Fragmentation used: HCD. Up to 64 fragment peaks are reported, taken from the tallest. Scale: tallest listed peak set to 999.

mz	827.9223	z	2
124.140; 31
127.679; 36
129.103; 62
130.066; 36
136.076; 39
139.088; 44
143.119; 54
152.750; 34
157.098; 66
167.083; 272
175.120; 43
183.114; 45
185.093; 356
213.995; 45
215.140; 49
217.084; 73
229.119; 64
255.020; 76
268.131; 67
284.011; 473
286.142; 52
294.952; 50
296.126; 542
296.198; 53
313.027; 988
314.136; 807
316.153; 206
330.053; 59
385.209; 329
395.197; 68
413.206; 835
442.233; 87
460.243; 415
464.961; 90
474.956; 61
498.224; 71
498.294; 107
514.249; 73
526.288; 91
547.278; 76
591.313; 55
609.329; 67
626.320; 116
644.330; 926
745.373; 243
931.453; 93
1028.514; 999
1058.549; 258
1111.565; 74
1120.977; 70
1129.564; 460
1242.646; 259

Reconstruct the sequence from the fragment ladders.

A neutral mass of 1653.830 Da follows from the precursor at m/z 827.9223 with charge 2+.

y series | from C-terminus | start H2O + H+ (19.018):
y(n) 460.243: +441.225 = residues left unassigned
y(n) 547.278: +87.035 = S
y(n) 644.330: +97.052 = P
y(n) 745.373: +101.043 = T
y(n) 931.453: +186.080 = W
y(n) 1028.514: +97.061 = P
y(n) 1129.564: +101.050 = T
y(n) 1242.646: +113.082 = L/I
Subtract the last y ion from the whole peptide (MH+): 412.19 = residues left unassigned

Start at 1.007 (a proton) and follow the b series from the N-terminus:
b2 185.093: +184.086 = a gap that could be P + S
b3 314.136: +129.043 = E
b4 413.206: +99.070 = V
b5 526.288: +113.082 = L/I

Together the steps give (184.086 Da)EVLTPWTPS(441.225 Da), with each open stretch written as its mass. L stands for leucine or isoleucine, which have the same mass.

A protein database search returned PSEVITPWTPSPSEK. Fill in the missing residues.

Gap 184.086 -> PS (184.085)
Gap 441.225 -> PSEK (441.222)
The peptide's calculated mass is 1653.825 Da.

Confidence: secure
Fragment annotation: y1-H2O (129.103), a2 (157.098), b2-H2O (167.083), b2 (185.093), internal IT (215.140), internal SE (217.084), internal EV (229.119), a3 (286.142), b3-H2O (296.126), b3 (314.136), internal SEV (316.153), a4 (385.209), b4-H2O (395.197), b4 (413.206), y4-H2O (442.233), y4 (460.243), internal PSPSE (498.224), a5 (498.294), b5 (526.288), y5 (547.278), b6-H2O (609.329), y6-H2O (626.320), y6 (644.330), y7 (745.373), y8 (931.453), y9 (1028.514), y10 (1129.564), y11 (1242.646)